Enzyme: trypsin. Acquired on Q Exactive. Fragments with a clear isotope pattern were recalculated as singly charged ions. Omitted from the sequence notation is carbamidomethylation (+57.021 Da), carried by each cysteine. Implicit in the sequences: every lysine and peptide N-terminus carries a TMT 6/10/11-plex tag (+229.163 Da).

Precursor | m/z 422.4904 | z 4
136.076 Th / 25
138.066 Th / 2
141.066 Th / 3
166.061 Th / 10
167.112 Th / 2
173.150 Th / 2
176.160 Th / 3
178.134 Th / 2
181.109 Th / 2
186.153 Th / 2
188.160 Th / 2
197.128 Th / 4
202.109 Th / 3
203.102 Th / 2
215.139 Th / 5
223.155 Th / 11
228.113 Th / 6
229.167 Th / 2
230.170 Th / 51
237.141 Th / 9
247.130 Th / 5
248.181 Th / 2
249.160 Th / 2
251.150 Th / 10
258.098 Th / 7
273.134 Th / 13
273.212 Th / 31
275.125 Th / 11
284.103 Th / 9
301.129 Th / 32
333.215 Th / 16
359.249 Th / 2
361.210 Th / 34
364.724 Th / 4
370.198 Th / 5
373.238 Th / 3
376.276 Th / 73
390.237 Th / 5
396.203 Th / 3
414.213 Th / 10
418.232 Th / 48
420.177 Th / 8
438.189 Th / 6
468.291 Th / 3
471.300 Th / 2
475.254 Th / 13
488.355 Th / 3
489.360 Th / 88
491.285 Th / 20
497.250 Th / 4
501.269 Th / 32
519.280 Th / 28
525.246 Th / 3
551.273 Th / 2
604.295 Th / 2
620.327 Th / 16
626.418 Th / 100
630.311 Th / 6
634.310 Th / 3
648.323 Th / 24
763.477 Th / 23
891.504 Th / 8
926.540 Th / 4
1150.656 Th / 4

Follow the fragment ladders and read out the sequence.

Taking the precursor at m/z 422.4904 with its charge of 4+, we get a neutral mass of 1685.932 Da.

y ions in order from the C-terminus, measured from water plus a proton (19.018):
y1 376.276: +357.258 = K(+229.16)
y2 489.360: +113.084 = L/I
y3 626.418: +137.058 = H
y4 763.477: +137.059 = H
y5 926.540: +163.063 = Y
Subtracting the last y ion from MH+: 760.40 = an unread stretch

We read the b series from the N-terminus, starting from a proton (1.007):
b1 361.210: +360.203 = M with the terminal +229.16
b2 418.232: +57.022 = G
b3 519.280: +101.048 = T
b4 648.323: +129.043 = E

The complement of y 926.540 lies 113.08 from b 648.323: L/I

The spectrum is assigned to MGTEIYHHLK, calculated mass 1685.933 Da. Note that the steps do not separate L from I.

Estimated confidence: secure
Fragment annotation:
immonium Y 136.076
internal-HL-CO 223.155
cleaved tag 230.170
internal-HH-CO 247.130
internal-HL 251.150
internal-YH-CO 273.134
internal-HH 275.125
internal-YH 301.129
a1 333.215
y1-NH3 359.249
b1 361.210
y1 376.276
a2 390.237
internal-IYH 414.213
b2 418.232
internal-YHH 438.189
y2 489.360
a3 491.285
b3-H2O 501.269
b3 519.280
internal-IYHH 551.273
a4 620.327
y3 626.418
b4-H2O 630.311
b4 648.323
y4 763.477
y5 926.540
y7-H2O 1150.656